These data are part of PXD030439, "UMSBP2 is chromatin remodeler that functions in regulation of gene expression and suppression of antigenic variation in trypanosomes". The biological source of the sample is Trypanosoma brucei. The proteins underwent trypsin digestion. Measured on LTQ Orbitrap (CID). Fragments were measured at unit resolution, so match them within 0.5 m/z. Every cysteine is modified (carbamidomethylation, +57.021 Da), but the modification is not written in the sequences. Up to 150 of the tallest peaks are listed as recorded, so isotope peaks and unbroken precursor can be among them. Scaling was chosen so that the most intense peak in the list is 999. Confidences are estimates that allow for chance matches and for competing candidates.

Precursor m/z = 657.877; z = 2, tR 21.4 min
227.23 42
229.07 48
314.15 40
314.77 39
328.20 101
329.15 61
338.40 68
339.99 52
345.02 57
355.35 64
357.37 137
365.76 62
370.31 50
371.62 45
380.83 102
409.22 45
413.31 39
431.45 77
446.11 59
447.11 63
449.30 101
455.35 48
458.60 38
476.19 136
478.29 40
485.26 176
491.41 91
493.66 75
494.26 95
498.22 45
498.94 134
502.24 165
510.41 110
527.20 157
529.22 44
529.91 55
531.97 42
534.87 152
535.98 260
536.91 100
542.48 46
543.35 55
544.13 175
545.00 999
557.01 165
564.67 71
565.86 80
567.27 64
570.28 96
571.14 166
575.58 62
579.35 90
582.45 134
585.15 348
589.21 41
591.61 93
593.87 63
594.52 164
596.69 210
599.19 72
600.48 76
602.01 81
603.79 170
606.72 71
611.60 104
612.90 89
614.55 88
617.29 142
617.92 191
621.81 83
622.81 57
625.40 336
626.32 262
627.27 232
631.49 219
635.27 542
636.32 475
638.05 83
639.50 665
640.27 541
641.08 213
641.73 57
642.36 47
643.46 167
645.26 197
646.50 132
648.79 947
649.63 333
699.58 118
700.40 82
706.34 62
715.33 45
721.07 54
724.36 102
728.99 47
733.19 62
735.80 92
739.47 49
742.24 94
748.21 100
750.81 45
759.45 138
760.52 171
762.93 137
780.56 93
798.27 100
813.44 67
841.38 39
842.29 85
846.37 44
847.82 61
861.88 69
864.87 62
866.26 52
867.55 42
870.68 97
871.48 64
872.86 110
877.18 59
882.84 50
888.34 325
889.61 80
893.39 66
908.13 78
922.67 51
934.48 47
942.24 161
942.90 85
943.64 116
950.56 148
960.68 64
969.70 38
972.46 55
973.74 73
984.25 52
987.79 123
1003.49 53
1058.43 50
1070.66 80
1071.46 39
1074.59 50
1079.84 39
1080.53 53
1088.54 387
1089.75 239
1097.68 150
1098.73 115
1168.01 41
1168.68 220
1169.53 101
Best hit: IITVEKEHFAK
Match confidence: 99%
Formula: C61H99N15O17
Calculated mass: 1313.7343 Da
Bonds covered: 9 of 10
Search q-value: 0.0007
Protein: CCT-beta (Tb11.42.0003, Q386W9)
Taxon: Trypanosoma brucei
Order not shown by the fragments: none
Fragment annotation: 227.23 b2, 328.20 b3, 409.22 b4-H2O, 485.26 y4-NH3 or y8-H2O 2+, 502.24 y4, 545.00 y9 2+, 585.15 b10 2+, 631.49 y5, 648.79 precursor-H2O 2+, 759.45 y6, 813.44 b7, 888.34 y7, 950.56 b8, 1080.53 b9-NH3, 1088.54 y9, 1097.68 b9, 1098.73 b9 iso1, 1168.68 b10, 1169.53 b10 iso1